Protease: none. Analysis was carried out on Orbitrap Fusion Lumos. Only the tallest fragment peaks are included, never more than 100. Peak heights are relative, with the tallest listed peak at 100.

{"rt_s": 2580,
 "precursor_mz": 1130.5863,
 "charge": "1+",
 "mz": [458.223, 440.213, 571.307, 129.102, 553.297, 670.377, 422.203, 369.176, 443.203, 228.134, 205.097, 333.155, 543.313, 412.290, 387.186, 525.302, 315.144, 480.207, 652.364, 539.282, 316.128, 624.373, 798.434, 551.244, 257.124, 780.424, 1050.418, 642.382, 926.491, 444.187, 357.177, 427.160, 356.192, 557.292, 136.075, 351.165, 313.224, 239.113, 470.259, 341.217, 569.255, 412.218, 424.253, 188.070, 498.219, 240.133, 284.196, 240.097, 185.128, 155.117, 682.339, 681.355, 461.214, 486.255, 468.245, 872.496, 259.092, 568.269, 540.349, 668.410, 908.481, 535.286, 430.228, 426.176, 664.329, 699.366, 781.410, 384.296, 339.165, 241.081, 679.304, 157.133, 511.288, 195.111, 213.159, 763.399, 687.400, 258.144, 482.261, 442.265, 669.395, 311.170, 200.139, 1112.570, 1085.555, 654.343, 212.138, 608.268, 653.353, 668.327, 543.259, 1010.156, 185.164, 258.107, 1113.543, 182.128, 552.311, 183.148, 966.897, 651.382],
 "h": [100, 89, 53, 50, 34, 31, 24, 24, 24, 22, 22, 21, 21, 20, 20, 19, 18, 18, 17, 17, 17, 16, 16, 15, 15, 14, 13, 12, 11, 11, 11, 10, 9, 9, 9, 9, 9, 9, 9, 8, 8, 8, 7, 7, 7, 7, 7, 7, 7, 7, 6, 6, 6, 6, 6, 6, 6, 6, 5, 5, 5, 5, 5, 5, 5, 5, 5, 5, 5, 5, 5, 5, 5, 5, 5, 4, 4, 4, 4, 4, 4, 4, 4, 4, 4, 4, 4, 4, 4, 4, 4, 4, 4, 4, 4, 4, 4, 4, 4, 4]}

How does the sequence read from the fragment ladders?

A precursor at m/z 1130.5863 with charge 1+ means a neutral mass of 1129.579 Da.

The y ladder begins at 19.018 (water plus a proton) and is read from the C-terminus:
y1 205.097: +186.079 = W
y2 333.155: +128.058 = Q
y3 461.214: +128.059 = Q
y? 872.496: +411.282 = an unassigned stretch
Gap from the last y ion to MH+: 258.09 = maybe E + E

b ions read from the N-terminal end; the starting point is a proton (1.007):
b2 259.092: +258.085 = maybe E + E
b3 387.186: +128.094 = K
b4 458.223: +71.037 = A
b5 571.307: +113.084 = L/I
b6 670.377: +99.070 = V
b7 798.434: +128.057 = Q
b8 926.491: +128.057 = Q
MH+ minus water minus the last b ion: 186.08 = W

Reading, N- to C-terminus: {258.085}KALVQQW (unresolved stretches are given as masses). L stands for leucine or isoleucine, which have the same mass.

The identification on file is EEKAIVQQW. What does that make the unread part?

- EE: calculated 258.085, observed 258.085
The peptide's calculated mass is 1129.577 Da.

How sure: near certain
Peak labels: b4 (458.223); b4-H2O (440.213); b5 (571.307); b5-H2O (553.297); b6 (670.377); y3-H2O (443.203); y1 (205.097); y2 (333.155); a5 (543.313); internal KAIV (412.290); b3 (387.186); y2-H2O (315.144); b6-H2O (652.364); b7 (798.434); b7-H2O (780.424); a6 (642.382); b8 (926.491); internal VQQ (356.192); internal KAI (313.224); internal IVQ (341.217); internal AIV (284.196); y3 (461.214); y7 (872.496); b2 (259.092); b8-H2O (908.481); a4 (430.228); b7-NH3 (781.410); internal EKAI (442.265); p-H2O (1112.570); b6-NH3 (653.353); y4-NH3 (543.259)